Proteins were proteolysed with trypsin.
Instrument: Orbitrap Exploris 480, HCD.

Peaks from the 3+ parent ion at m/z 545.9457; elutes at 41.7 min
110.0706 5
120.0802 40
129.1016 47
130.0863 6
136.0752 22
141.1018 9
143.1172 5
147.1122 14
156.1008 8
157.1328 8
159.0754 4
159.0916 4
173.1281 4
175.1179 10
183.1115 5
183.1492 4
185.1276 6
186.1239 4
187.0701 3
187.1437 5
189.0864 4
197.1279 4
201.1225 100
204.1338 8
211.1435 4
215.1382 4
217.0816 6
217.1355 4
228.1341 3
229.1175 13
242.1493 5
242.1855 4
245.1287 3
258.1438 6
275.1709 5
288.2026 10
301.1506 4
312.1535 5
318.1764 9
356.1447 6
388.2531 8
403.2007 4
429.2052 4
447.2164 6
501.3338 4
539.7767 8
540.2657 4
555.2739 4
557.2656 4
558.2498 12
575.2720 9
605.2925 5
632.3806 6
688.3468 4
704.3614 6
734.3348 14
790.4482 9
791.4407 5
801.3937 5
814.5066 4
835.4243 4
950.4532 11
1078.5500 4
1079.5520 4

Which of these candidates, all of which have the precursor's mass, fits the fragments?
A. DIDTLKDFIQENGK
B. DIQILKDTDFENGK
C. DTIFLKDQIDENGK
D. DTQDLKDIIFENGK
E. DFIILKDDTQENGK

A = DIDTLKDFIQENGK.

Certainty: 99%
Fragment assignments: a2 = 201.12, y1-18 = 129.10, imm F = 120.08, y1 = 147.11, b2 = 229.12, y5-17 = 558.25, y8 = 950.45, y3 = 318.18, y5 = 575.27, y9^2 = 539.78, y2 = 204.13, y1-17 = 130.09, y12^2 = 704.36, int(DT) = 217.08, y4 = 447.22, b7 = 801.39, int(IQ) = 242.15, int(TL-28) = 187.14, y7 = 835.42, precursor-17^3 = 540.27, y2-18 = 186.12, y3-17 = 301.15, int(TL-18) = 197.13, int(DT-28) = 189.09, y9 isotope = 1079.55, y5-18 = 557.27, y9 = 1078.55, int(TL) = 215.14, int(LK) = 242.19, y4-18 = 429.21
Looks chimeric with: KYSPEEISAMILQK [z=3] - y2 = 275.17, y3 = 388.25, y4 = 501.33, b5 = 605.29, y5 = 632.38, b6 = 734.33, y7 = 790.45